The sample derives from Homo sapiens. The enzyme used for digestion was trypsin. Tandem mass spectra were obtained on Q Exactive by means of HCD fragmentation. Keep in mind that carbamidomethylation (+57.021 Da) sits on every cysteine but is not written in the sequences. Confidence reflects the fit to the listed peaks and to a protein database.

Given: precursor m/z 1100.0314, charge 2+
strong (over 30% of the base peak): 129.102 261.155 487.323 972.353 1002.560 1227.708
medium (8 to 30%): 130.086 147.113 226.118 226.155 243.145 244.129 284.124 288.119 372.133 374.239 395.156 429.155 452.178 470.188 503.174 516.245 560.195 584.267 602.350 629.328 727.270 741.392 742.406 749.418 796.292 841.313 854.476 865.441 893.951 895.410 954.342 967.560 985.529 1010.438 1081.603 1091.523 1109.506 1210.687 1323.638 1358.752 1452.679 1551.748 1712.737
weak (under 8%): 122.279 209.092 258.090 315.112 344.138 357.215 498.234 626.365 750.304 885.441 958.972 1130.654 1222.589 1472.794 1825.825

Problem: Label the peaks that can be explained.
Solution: [(147.11, "y1 +K"), (261.16, "y2 +N"), (374.24, "y3 +I"), (487.32, "y4 +L"), (602.35, "y5 +D"), (749.42, "y6 +F"), (1002.56, "y9 +PGV"), (1130.65, "y10 +K"), (1227.71, "y11 +P"), (1358.75, "y12 +M"), (1472.79, "y13 +N"), (865.44, "y15^2 +PC"), (893.95, "y16^2 +G"), (284.12, "b3 +(-17.03)-QAT"), (470.19, "b5 +EG"), (727.27, "b7 +PC"), (841.31, "b8 +N"), (972.35, "b9 +M"), (1712.74, "b16"), (1825.83, "b17 +L"), (129.10, "y1-H2O"), (130.09, "y1-NH3"), (243.15, "y2-H2O"), (244.13, "y2-NH3"), (357.22, "y3-NH3"), (985.53, "y9-NH3"), (1210.69, "y11-NH3"), (885.44, "y16-NH3^2"), (395.16, "b4-H2O"), (452.18, "b5-H2O"), (954.34, "b9-H2O"), (1091.52, "prec-NH3^2"), (226.16, "PK internal"), (258.09, "PC internal"), (288.12, "TEG internal"), (315.11, "GPC internal"), (372.13, "PCN internal"), (429.16, "GPCN internal"), (503.17, "PCNM internal"), (516.25, "PGVFD internal"), (626.37, "PKPGVF internal"), (629.33, "PGVFDL internal")]

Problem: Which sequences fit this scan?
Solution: (-17.03)-QATEGPCNMPKPGVFDLINK
Match probability: 0.99
Other contenders: none

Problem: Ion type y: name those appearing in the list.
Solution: y1, y2, y3, y4, y5, y6, y9, y10, y11, y12, y13, y15 and y16.

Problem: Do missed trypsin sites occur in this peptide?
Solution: No missed cleavages.